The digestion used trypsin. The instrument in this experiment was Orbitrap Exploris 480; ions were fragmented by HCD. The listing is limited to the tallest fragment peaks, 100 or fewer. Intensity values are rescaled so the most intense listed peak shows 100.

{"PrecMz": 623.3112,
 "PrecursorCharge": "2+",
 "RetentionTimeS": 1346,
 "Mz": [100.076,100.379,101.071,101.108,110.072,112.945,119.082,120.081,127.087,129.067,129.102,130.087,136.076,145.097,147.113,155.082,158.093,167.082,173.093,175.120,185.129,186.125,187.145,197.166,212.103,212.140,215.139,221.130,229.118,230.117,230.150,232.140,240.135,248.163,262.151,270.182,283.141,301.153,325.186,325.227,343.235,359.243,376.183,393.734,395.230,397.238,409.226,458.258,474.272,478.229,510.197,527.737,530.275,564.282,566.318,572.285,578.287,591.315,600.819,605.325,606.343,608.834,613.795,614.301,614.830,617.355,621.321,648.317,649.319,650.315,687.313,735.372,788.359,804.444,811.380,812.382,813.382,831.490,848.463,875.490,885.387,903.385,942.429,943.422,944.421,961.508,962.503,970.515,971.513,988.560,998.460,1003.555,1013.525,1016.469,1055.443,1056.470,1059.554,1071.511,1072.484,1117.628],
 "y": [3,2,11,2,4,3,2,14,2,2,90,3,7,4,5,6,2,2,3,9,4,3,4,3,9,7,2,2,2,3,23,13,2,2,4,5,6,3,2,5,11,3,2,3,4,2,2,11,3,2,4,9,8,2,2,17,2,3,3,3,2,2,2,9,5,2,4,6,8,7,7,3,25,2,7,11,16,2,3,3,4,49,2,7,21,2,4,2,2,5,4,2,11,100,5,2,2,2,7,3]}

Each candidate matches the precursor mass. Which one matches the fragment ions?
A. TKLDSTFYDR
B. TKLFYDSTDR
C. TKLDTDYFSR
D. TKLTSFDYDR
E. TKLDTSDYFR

Choose C, TKLDTDYFSR. The counts of b and y ions that match are 8 for A, 7 for B, 11 for C, 6 for D and 9 for E.

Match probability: 0.99
Fragment matches:
  101.108 imm. K
  120.081 imm. F
  136.076 imm. Y
  158.093 y1-NH3
  175.120 y1
  212.140 b2-H2O
  229.118 internal LD
  230.150 b2
  262.151 y2
  325.227 b3-H2O
  343.235 b3
  458.258 b4
  527.737 b9-NH3(2+)
  572.285 y4
  614.301 p-H2O(2+)
  687.313 y5
  788.359 y6
  903.385 y7
  998.460 y8-H2O
  1016.469 y8
  1071.511 b9